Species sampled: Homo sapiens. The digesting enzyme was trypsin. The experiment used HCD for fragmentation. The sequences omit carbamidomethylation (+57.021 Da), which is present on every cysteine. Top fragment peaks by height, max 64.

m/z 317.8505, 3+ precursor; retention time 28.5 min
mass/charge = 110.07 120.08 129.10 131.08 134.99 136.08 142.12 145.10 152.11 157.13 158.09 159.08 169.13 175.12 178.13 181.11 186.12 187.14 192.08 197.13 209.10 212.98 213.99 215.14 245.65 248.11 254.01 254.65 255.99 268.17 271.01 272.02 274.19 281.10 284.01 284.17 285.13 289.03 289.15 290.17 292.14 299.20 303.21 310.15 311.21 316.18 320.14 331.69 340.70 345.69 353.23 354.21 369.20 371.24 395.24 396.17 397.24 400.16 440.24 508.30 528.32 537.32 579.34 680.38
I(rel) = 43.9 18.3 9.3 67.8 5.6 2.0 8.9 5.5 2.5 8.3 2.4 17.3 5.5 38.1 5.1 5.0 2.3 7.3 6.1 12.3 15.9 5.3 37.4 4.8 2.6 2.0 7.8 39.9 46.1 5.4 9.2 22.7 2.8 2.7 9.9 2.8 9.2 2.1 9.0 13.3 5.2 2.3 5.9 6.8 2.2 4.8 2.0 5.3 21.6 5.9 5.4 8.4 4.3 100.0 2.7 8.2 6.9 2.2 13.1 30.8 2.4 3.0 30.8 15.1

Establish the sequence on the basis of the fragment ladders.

Neutral mass 950.530 Da (precursor m/z 317.8505, 3+).

For the y series, read from the C-terminus and start from water plus a proton (19.018):
y1 175.12: +156.10 = R
y2 274.19: +99.07 = V
y3 371.24: +97.05 = P
y4 508.30: +137.06 = H
y5 579.34: +71.04 = A
y6 680.38: +101.04 = T
MH+ exceeds the last y ion by 271.16, corresponding to a gap, left open

These singly charged ions give only part of the sequence: <271.16>TAHPVR.

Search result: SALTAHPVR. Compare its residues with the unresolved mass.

271.16: SAL, 271.153 by calculation
Whole peptide: calculated 950.530 Da, measured 950.530.

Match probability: 99%
Identified fragments: 175.12 y1, 274.19 y2, 371.24 y3, 186.12 y3^2, 508.30 y4, 254.65 y4^2, 579.34 y5, 290.17 y5^2, 680.38 y6, 340.70 y6^2, 397.24 y7^2, 159.08 b2, 158.09 y1-NH3, 353.23 y3-H2O, 354.21 y3-NH3, 331.69 y6-H2O^2, 131.08 a2, 169.13 internal-PV-CO, 181.11 internal-AH-CO, 187.14 internal-LT-CO, 197.13 internal-PV, 209.10 internal-AH, 215.14 internal-LT, 292.14 internal-TAH-H2O, 310.15 internal-TAH, 110.07 imm. H